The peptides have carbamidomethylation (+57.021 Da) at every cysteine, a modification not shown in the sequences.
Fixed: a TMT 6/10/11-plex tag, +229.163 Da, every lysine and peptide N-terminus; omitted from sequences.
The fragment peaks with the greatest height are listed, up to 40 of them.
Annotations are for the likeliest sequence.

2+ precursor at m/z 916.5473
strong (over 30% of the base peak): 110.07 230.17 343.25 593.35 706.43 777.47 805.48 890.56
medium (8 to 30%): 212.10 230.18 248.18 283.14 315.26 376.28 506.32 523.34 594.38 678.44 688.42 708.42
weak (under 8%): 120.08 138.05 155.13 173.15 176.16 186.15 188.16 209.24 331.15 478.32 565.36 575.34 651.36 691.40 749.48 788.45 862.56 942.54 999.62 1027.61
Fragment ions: 376.28 y1 | 523.34 y2 | 594.38 y3 | 708.42 y4 | 805.48 y5 | 942.54 y6 | 343.25 b1 | 506.32 b2 | 593.35 b3 | 706.43 b4 | 777.47 b5 | 890.56 b6 | 1027.61 b7 | 691.40 y4-17 | 788.45 y5-17 | 575.34 b3-18 | 688.42 b4-18 | 315.26 a1 | 478.32 a2 | 565.36 a3 | 678.44 a4 | 749.48 a5 | 862.56 a6 | 999.62 a7 | 212.10 int(PN) | 283.14 int(PNA) | 110.07 immonium H | 120.08 immonium F | 230.17 cleaved tag
Match: LYSLALHPNAFK
Confidence in the match: firm, 99%
Modifications: only the fixed ones
Elemental formula: C82[13C]8H140N18[15N]2O20
Monoisotopic mass: 1831.0762 Da
Bond coverage: 11 of 11
Species: Homo sapiens
Stretches of unproven order: none

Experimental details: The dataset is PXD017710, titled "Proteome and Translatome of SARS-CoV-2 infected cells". Material from Homo sapiens was analysed. Experimental condition: run type: fraction series; material: cells; fraction: 8. Peptides were generated by digestion with trypsin. These are HCD spectra acquired on Q Exactive HF.